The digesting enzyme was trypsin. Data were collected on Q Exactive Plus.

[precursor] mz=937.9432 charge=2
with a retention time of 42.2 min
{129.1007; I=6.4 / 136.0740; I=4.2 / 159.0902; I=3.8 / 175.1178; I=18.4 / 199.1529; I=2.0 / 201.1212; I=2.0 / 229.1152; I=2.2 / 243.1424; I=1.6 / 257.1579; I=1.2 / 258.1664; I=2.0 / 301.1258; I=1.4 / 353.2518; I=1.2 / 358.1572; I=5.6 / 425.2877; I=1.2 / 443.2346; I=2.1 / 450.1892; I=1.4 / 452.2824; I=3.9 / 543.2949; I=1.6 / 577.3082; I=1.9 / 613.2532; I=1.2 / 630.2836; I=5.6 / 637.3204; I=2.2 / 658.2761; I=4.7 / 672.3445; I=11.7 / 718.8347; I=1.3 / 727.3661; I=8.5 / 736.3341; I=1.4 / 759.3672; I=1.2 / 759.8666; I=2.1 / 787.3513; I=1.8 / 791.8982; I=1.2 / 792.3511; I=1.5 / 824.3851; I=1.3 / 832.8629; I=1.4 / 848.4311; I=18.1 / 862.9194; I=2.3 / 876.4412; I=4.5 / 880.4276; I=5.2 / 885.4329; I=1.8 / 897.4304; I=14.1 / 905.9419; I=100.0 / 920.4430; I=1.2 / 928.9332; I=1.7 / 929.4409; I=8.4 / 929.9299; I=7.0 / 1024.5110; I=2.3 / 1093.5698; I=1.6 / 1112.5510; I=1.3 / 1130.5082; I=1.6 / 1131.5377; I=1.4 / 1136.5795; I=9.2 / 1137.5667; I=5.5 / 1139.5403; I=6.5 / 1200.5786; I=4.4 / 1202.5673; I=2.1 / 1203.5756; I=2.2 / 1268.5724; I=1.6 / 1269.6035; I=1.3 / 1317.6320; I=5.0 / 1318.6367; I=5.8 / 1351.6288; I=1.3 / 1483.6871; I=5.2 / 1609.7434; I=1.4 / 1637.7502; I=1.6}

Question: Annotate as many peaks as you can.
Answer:
y1	175.12
y5	736.33
y11++	759.37
y13++	880.43
b2	229.12
b3	358.16
b5	658.28
b8	1024.51
b9	1139.54
b10	1268.57
y2-NH3	257.16
y3-NH3	443.23
y4-CH4SO	543.29
y5-CH4SO	672.34
y9-NH3	1200.58
y11-CH4SO++	727.37
y13-CH4SO++	848.43
b12-H2O++	792.35
a2	201.12
a5	630.28
precursor-CH4SO++	905.94
precursor-H2O++	928.93
precursor-NH3++	929.44
Y immonium	136.07
W immonium	159.09
y11++ M+1	759.87

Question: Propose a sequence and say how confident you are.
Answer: DLEYHPLRDEM[+15.9949]WVR (prob. 99%)